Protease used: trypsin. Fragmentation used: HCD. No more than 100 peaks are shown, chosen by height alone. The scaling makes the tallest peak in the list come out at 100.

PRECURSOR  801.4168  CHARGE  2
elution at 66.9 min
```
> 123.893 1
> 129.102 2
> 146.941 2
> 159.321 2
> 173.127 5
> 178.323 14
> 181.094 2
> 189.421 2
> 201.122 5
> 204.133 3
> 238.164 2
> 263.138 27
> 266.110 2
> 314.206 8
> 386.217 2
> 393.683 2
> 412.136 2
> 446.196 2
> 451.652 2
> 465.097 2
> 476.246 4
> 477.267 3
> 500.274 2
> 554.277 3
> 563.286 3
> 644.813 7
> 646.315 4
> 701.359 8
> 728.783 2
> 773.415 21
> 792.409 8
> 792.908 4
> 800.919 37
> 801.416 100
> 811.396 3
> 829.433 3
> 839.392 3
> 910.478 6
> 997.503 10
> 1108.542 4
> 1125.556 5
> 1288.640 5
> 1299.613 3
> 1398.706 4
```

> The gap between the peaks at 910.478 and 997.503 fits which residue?
It works out to 87.025, which fits serine (S) (residue mass 87.032).

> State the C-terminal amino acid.
Lysine, i.e. K.

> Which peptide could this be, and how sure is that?
SLLYQSHPSLSGGAGK, probability 99%

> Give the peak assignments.
801.416 precursor++, 773.415 y9, 997.503 y11, 792.409 precursor-H2O++, 701.359 y14++, 314.206 b3, 644.813 y13++, 910.478 y10, 201.122 b2, 1125.556 y12, 173.127 a2, 1288.640 y13, 476.246 y6, 1108.542 y12-NH3, 792.908 precursor-H2O++ isotope, 1398.706 b14, 829.433 b7, 811.396 b7-H2O, 204.133 y2, 477.267 b4, 563.286 y12++, 554.277 y12-H2O++, 129.102 y1-H2O